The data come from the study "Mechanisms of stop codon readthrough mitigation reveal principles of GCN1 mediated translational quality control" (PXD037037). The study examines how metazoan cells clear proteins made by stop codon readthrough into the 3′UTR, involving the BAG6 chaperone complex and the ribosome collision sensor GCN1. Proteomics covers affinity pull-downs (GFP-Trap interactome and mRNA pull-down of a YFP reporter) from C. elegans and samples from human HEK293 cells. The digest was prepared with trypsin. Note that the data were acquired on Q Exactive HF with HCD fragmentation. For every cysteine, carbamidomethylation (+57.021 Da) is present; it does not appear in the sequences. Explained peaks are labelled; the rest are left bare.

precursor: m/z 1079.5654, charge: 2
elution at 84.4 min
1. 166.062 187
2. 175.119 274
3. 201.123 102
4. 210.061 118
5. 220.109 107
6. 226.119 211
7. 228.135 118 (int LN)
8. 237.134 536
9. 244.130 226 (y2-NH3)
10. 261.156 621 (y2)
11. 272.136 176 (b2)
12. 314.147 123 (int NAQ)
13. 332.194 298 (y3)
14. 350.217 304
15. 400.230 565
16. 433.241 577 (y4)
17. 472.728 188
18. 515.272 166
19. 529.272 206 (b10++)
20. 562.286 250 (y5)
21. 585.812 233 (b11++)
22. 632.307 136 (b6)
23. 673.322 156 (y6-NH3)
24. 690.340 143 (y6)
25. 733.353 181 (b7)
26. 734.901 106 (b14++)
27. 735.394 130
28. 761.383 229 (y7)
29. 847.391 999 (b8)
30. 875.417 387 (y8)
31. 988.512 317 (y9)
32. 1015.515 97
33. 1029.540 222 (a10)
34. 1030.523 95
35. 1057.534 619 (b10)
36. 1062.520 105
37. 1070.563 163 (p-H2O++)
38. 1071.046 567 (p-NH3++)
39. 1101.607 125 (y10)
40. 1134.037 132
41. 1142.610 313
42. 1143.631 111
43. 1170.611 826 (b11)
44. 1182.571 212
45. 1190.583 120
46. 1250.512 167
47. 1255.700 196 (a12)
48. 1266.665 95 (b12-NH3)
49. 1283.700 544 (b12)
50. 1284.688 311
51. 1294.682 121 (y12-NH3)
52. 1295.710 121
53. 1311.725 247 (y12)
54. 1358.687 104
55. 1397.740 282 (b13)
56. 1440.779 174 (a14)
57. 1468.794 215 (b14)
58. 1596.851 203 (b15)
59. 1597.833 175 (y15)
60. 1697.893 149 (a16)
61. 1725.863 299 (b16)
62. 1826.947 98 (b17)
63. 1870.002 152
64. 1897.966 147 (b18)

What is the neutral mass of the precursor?
2157.116 Da, the result of (m/z minus 1.00728) times 2.

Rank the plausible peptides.
RDSTTATNPLLLNAQETANK (very high)

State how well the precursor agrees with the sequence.
A theoretical m/z of 1079.5586 puts the error at +6.3 ppm.